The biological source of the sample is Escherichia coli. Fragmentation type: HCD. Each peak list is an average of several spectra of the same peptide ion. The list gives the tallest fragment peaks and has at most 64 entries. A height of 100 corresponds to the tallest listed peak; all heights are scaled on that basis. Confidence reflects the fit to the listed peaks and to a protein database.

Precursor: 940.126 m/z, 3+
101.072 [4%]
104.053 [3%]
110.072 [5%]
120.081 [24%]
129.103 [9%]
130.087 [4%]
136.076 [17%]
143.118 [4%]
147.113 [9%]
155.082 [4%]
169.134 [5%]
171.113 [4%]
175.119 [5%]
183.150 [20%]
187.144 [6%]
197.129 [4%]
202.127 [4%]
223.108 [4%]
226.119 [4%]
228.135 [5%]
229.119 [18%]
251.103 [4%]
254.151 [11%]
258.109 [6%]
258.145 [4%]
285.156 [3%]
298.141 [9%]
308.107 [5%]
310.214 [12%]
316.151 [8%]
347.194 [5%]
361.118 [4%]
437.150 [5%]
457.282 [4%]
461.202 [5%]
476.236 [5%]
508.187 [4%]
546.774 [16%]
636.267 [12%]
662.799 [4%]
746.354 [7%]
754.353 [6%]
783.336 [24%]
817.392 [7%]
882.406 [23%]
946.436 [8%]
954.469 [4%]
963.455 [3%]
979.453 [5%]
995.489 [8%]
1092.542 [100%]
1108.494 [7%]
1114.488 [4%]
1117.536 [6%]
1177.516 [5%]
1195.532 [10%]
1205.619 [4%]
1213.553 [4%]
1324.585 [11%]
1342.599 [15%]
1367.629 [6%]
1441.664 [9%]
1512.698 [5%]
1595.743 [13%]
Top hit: DISYYTVHESFVATIPLVFC(cam)EAEK, 0.99
Modifications: carbamidomethylation on C20; Chemical formula: C130H192N28O40S; Source protein: Sugar phosphatase YidA (yidA, P0A8Y5); Position in protein: 121-144; Taxon: Escherichia coli
What each peak is: [(147.113, "y1"), (347.194, "y3"), (476.236, "y4"), (636.267, "y5"), (783.336, "y6"), (882.406, "y7"), (995.489, "y8"), (1092.542, "y9"), (546.774, "y9++"), (1205.619, "y10"), (229.119, "b2"), (316.151, "b3"), (979.453, "b8"), (1108.494, "b9"), (1195.532, "b10"), (1342.599, "b11"), (1441.664, "b12"), (1512.698, "b13"), (129.103, "y1-H2O"), (130.087, "y1-NH3"), (258.145, "y2-H2O"), (298.141, "b3-H2O"), (461.202, "b4-H2O"), (1177.516, "b10-H2O"), (1324.585, "b11-H2O"), (662.799, "b11-H2O++"), (1595.743, "b14-H2O"), (143.118, "internal-VA-CO"), (171.113, "internal-VA"), (223.108, "internal-SY-CO"), (251.103, "internal-SY"), (308.107, "internal-FC(cam)"), (310.214, "internal-PLV"), (361.118, "internal-C(cam)EA"), (437.150, "internal-FC(cam)E"), (457.282, "internal-PLVF"), (508.187, "internal-FC(cam)EA"), (746.354, "internal-PLVFC(cam)E"), (110.072, "immonium H"), (120.081, "immonium F"), (136.076, "immonium Y")]